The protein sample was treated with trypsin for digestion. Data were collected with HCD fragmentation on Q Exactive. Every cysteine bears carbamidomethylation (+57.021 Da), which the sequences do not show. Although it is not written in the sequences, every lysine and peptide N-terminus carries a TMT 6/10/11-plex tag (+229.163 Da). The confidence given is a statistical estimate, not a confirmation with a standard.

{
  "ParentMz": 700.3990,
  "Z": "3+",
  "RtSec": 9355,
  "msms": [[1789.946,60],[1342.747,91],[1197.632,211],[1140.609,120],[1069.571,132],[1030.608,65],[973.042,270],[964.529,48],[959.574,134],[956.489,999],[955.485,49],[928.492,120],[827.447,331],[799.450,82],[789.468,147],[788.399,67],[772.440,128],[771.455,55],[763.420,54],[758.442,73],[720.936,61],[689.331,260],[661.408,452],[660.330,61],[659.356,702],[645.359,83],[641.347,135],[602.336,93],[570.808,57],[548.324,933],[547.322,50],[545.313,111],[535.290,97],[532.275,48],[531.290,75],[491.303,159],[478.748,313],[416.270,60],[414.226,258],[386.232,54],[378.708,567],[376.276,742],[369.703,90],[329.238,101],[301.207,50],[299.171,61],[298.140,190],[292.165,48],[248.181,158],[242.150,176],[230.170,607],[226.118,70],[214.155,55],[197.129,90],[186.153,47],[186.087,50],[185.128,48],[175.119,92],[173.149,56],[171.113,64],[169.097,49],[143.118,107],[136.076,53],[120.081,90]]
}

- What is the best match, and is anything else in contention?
  VSEGGPAEIAGLQIGDK, very strong

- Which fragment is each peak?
  376.276 [y1 +K], 491.303 [y2 +D], 548.324 [y3 +G], 661.408 [y4 +I], 789.468 [y5 +Q], 959.574 [y7 +GL], 1030.608 [y8 +A], 329.238 [b1 +V], 416.270 [b2 +S], 545.313 [b3 +E], 602.336 [b4 +G], 659.356 [b5 +G], 827.447 [b7 +PA], 956.489 [b8 +E], 1069.571 [b9 +I], 1140.609 [b10 +A], 1197.632 [b11 +G], 771.455 [y5-H2O], 772.440 [y5-NH3], 386.232 [y5-H2O^2+], 641.347 [b5-H2O], 799.450 [a7], 928.492 [a8], 143.118 [internal GL-CO], 169.097 [internal PA], 171.113 [internal GL], 185.128 [internal IA], 214.155 [internal LQ-CO], 226.118 [internal GPA], 242.150 [internal LQ], 298.140 [internal PAE], 299.171 [internal GLQ], 230.170 [tag ion]